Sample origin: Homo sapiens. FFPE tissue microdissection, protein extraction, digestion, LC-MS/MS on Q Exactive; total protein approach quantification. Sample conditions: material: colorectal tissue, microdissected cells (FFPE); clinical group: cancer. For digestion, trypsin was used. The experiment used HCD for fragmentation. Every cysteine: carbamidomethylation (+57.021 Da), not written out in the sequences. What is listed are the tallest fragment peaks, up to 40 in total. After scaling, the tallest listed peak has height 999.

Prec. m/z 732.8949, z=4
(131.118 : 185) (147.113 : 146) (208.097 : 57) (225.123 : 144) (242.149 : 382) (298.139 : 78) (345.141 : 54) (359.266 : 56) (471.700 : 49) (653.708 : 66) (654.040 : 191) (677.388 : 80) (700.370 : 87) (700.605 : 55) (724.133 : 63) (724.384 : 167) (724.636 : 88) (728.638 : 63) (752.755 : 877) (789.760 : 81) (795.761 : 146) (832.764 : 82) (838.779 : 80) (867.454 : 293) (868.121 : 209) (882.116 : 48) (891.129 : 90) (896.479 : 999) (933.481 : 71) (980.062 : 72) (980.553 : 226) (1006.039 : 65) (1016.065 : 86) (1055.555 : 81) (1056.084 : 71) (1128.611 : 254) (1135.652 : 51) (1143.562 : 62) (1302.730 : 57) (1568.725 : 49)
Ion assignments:
y1 +K 147.11
y3 +LV 359.27
y18 2+ 980.06
y18 3+ 653.71
y19 3+ +A 677.39
y21 2+ +PE 1128.61
y21 3+ 752.76
y22 3+ +E 795.76
y24 3+ +SQ 867.45
y25 3+ +S 896.48
b2 +LQ 242.15
b2-NH3 225.12
precursor-NH3 4+ 728.64
int. PEA 298.14
int. SQE 345.14
Peptide matches: {"LQSSQEPEAPPPRDVALLQGRANDLVK": "90%"}
Mods: none
Calculated monoisotopic mass: 2927.5465 Da
Mass error: +1.4 ppm
Backbone bonds with an ion: 8 of 26
Protein match: Melanoma-associated antigen D2 (MAGED2, Q9UNF1)
Position in protein: 262-288
Stretches of unproven order: L1-Q2, S4-Q5, P7-E8, P10-D24, L25-V26